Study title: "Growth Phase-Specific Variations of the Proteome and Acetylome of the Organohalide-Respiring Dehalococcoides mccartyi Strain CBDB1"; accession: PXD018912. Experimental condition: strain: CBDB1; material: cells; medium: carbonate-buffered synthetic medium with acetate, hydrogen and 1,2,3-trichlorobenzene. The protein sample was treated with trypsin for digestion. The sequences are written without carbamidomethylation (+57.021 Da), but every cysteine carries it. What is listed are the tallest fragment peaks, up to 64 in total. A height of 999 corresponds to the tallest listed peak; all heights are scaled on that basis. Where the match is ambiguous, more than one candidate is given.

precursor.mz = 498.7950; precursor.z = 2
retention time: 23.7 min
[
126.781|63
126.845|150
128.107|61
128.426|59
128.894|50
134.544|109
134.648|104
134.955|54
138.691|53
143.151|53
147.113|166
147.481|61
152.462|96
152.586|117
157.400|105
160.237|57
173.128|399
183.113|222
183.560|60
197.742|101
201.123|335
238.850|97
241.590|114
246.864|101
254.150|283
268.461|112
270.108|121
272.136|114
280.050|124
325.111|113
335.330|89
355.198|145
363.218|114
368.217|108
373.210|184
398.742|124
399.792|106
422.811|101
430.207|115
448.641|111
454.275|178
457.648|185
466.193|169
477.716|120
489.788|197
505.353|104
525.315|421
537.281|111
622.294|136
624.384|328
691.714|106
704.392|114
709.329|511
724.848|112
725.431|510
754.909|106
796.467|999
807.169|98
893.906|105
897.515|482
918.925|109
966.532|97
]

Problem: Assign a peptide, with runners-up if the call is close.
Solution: VTATVAGHIK [high, 99%]

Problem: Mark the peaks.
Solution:
147.11 → y1
173.13 → a2
183.11 → b2-H2O
201.12 → b2
254.15 → b3-H2O
355.20 → b4-H2O
363.22 → y7++
373.21 → b4
398.74 → y8++
454.28 → y4
489.79 → p-H2O++
525.32 → y5
624.38 → y6
725.43 → y7
796.47 → y8
897.52 → y9

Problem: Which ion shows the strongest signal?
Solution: For m/z 796.467, the assignment is y8: the last 8 residues (ATVAGHIK), charge 1+.

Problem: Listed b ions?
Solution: b2 and b4.